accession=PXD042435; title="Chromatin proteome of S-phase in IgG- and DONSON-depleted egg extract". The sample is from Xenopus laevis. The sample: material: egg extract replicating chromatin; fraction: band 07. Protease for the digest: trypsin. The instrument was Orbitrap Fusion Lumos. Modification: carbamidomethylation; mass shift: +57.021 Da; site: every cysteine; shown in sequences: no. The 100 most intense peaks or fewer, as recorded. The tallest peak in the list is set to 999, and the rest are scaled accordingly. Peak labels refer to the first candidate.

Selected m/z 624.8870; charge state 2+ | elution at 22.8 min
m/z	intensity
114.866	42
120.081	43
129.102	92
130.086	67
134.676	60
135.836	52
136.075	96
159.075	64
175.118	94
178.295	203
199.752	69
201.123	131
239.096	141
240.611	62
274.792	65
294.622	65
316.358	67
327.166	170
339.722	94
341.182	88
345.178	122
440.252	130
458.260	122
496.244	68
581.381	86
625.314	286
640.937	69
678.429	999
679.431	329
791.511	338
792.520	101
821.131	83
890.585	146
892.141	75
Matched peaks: 159.075 = internal GT, 175.118 = y1, 201.123 = b2, 339.722 = y6(2+), 341.182 = b4-H2O, 345.178 = internal SGTV, 440.252 = b5-H2O, 458.260 = b5, 581.381 = y5, 678.429 = y6, 679.431 = y6+i, 791.511 = y7, 792.520 = y7+i, 890.585 = y8
Possible sequences:
#1 ISGTVIPPPLVR - 0.99
Modified residues: none
Elemental formula: C58H101N15O15
Calculated monoisotopic mass: 1247.7602 Da
Precursor error: -0.6 ppm
Share of listed intensity explained: 60%
Bonds covered: 6 of 11
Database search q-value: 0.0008
Order taken from the database: I1-S2, G3-T4, P8-V11